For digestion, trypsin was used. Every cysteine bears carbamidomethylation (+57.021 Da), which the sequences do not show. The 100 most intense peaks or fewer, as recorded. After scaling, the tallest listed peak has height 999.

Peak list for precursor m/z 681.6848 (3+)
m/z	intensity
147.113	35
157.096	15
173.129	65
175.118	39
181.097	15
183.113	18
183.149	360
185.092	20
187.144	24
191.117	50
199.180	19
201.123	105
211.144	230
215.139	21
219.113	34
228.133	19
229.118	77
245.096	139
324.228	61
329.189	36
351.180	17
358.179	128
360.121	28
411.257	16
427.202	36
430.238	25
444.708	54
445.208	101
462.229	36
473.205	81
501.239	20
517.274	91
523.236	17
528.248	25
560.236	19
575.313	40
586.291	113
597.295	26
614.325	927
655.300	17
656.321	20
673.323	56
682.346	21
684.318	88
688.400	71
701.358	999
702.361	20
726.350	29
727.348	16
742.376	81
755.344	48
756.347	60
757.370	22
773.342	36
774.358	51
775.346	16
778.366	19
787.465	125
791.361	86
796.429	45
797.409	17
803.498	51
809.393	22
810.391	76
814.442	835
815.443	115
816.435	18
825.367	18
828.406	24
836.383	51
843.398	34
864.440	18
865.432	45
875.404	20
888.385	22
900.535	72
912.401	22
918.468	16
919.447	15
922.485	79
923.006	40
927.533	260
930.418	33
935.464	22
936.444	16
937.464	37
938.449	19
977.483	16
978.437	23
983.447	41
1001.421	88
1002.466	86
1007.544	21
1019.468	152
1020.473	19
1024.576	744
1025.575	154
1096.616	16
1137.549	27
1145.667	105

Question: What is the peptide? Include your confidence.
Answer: IDPM(ox)LSTSSAPILSPSTGPR
Estimated confidence: 0.99

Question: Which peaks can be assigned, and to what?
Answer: 175.118 -> y(1), 329.189 -> y(3), 430.238 -> y(4), 517.274 -> y(5), 614.325 -> y(6), 701.358 -> y(7), 351.180 -> y(7)++, 814.442 -> y(8), 927.533 -> y(9), 1024.576 -> y(10), 229.118 -> b(2), 473.205 -> b(4), 586.291 -> b(5), 673.323 -> b(6), 774.358 -> b(7), 1019.468 -> b(10), 597.295 -> y(6)-NH3, 684.318 -> y(7)-NH3, 796.429 -> y(8)-H2O, 797.409 -> y(8)-NH3, 1007.544 -> y(10)-NH3, 655.300 -> b(6)-H2O, 756.347 -> b(7)-H2O, 843.398 -> b(8)-H2O, 930.418 -> b(9)-H2O, 201.123 -> a(2), 445.208 -> a(4), 157.096 -> internal SP-CO, 183.149 -> internal PI-CO, 185.092 -> internal SP, 211.144 -> internal PI, 245.096 -> internal PM(ox), 324.228 -> internal PIL, 358.179 -> internal PM(ox)L, 360.121 -> internal DPM(ox), 411.257 -> internal PILS, 702.361 -> y(7) isotope, 815.443 -> y(8) isotope, 1020.473 -> b(10) isotope, 1025.575 -> y(10) isotope
Probably co-isolated: FAGSTIVLLAESR (2+), giving 219.113 -> b(2), 462.229 -> y(4), 575.313 -> y(5), 688.400 -> y(6), 787.465 -> y(7)